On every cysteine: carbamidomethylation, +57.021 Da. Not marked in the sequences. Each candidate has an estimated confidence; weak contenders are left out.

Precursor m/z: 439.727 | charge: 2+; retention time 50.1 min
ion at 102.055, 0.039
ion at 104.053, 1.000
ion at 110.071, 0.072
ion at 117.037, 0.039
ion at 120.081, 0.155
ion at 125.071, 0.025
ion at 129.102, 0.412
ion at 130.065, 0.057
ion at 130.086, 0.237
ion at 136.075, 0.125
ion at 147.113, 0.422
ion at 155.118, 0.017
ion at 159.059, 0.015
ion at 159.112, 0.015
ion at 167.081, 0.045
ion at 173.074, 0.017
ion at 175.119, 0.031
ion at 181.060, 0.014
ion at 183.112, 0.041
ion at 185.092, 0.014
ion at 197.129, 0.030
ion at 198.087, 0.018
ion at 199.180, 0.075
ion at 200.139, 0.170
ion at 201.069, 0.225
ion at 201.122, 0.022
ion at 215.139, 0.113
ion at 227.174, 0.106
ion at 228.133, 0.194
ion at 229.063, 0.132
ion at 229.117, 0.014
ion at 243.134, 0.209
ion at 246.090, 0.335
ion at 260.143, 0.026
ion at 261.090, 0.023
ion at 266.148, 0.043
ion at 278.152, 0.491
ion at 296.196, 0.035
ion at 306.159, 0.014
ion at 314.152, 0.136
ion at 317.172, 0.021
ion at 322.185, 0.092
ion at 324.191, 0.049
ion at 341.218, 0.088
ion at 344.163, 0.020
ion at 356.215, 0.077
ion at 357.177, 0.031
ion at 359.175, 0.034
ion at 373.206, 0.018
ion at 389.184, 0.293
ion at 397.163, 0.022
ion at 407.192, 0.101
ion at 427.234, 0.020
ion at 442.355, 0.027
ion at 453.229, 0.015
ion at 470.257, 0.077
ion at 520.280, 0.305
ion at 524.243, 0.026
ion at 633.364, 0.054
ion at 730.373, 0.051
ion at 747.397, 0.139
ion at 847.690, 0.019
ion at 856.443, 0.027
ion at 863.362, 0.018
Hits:
1. MNILEMK (99%)
Theoretical neutral mass: 877.4401 Da
Cleavages seen: 6 of 6
Neutral mass: 877.439 Da
Order taken from the database: none
Annotated peaks: 102.055 [immonium E]; 104.053 [immonium M]; 129.102 [y1-H2O]; 130.086 [y1-NH3]; 147.113 [y1]; 199.180 [internal-IL-CO]; 200.139 [internal-NI-CO]; 215.139 [internal-LE-CO]; 227.174 [internal-IL]; 228.133 [internal-NI]; 229.063 [b2-NH3]; 243.134 [internal-LE]; 246.090 [b2]; 260.143 [y2-H2O]; 261.090 [internal-EM]; 278.152 [y2]; 341.218 [internal-NIL]; 356.215 [internal-ILE]; 359.175 [b3]; 389.184 [y3-H2O]; 407.192 [y3]; 470.257 [internal-NILE]; 520.280 [y4]; 633.364 [y5]; 730.373 [y6-NH3]; 747.397 [y6]

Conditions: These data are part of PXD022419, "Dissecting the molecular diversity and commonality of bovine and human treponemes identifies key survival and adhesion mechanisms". Sample conditions: material: cell pellet. Proteins were subjected to digestion with trypsin. Acquisition was done on Q Exactive.